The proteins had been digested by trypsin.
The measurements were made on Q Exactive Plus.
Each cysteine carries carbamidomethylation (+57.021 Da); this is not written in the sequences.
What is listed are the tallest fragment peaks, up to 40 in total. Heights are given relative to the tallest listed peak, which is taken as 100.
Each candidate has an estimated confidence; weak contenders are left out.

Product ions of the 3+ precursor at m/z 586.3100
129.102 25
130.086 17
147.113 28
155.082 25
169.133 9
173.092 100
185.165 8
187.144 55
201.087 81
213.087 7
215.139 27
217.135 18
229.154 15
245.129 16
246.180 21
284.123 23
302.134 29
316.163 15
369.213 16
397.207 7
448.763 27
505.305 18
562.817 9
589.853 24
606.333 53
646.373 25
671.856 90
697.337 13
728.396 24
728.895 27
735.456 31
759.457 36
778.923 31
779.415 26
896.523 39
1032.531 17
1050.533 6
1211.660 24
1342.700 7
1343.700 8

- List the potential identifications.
  AETLMSDIHLAESLVK
Estimated confidence: very strong, 99%

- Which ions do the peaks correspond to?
  129.102: y1-18, 130.086: y1-17, 147.113: y1, 173.092: a2, 201.087: b2, 215.139: y4-17^2, 229.154: y2-17, 246.180: y2, 284.123: b3-18, 302.134: b3, 397.207: b4-18, 448.763: y8^2, 505.305: y9^2, 562.817: y10^2, 606.333: y11^2, 646.373: y6, 671.856: y12^2, 728.396: y13^2, 728.895: y13^2 isotope, 759.457: y7, 778.923: y14^2, 896.523: y8, 1211.660: y11, 1342.700: y12, 1343.700: y12 isotope

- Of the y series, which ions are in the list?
  y1, y2, y6, y7, y8, y9, y10, y11, y12, y13 and y14.

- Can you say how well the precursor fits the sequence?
  The calculated m/z is 586.3098, so the error is +0.3 ppm.